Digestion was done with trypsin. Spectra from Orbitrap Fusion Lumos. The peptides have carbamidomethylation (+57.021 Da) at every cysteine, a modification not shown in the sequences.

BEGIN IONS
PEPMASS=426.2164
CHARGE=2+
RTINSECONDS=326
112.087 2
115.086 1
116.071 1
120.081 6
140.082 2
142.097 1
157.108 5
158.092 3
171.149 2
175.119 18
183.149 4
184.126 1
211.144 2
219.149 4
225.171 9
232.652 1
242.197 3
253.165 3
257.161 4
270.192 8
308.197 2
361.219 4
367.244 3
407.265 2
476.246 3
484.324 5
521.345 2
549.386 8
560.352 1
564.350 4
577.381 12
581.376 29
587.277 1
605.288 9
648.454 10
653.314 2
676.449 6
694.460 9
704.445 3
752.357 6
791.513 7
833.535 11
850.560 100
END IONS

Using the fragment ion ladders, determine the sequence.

Precursor (2+) at m/z 426.2164: neutral mass 850.418 Da.

y series, C-terminal end first, starting from the mass of water plus a proton (19.018):
y1 175.119: +156.101 = R
y3 361.219: +186.100 = a gap that fits S + V (order open)
y4 476.246: +115.027 = D
y5 605.288: +129.042 = E
y6 752.357: +147.069 = F
From: last y ion; to: whole peptide (MH+); difference: 99.07 = V

Putting the steps together: VFED[186.100]R. This is not a full sequence.

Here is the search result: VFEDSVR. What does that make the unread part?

The gap of 186.100 is SV, calculated 186.100.
Whole peptide: calculated 850.418 Da, measured 850.418.

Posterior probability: 99%
Fragment annotation:
y1: 175.119
y3: 361.219
y4: 476.246
y5: 605.288
y6: 752.357
y1-H2O: 157.108
y1-NH3: 158.092
y2-NH3: 257.161
y5-H2O: 587.277
a2: 219.149
imm(R-NH3): 112.087
imm(F): 120.081